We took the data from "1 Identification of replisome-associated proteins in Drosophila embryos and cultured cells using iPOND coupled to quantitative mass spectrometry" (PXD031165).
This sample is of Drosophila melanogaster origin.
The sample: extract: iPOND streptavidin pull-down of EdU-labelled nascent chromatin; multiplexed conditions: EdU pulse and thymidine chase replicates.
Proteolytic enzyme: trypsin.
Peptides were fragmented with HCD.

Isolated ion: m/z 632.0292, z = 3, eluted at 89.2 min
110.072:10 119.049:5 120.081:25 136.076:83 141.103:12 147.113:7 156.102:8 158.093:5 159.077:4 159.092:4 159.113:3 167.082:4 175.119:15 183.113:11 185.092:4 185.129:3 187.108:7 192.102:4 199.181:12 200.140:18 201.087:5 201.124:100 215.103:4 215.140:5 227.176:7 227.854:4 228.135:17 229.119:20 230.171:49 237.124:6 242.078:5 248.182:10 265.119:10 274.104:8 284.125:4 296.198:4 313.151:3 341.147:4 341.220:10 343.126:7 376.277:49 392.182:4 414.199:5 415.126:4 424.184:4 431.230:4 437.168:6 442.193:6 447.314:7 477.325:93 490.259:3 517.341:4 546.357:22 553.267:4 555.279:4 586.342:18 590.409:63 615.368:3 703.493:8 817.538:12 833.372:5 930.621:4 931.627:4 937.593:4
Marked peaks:
376.277  y1 +K(+229.16)
477.325  y2 +T
590.409  y3 +I
703.493  y4 +I
817.538  y5 +N
930.621  y6 +I
229.119  b2 +DI
392.182  b3 +Y
833.372  b8-H2O
201.124  a2
159.077  int. TG
159.113  int. SV-CO
187.108  int. SV
199.181  int. LI-CO
200.140  int. IN-CO
215.140  int. IT
227.176  int. LI
228.135  int. IN
237.124  int. YT-CO
265.119  int. YT
274.104  int. TGD
341.220  int. LIN
437.168  int. YTGD
136.076  immonium Y
230.171  cleaved tag
931.627  y6+i
Ranking:
* DIYTGDSVLINIITK(+229.16) 0.99
Modified residues: a TMT 6/10/11-plex tag on K15 | Molecular formula: C83[13C]4H145N18[15N]O27 | Monoisotopic mass: 1893.0662 Da | Matched intensity: 70% | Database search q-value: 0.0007 | Source protein: Proteasome subunit beta type-1 (Prosbeta6, P40304) | Observed mass: 1893.066 Da | Residues whose order the peaks leave open: D1-I2, T4-L9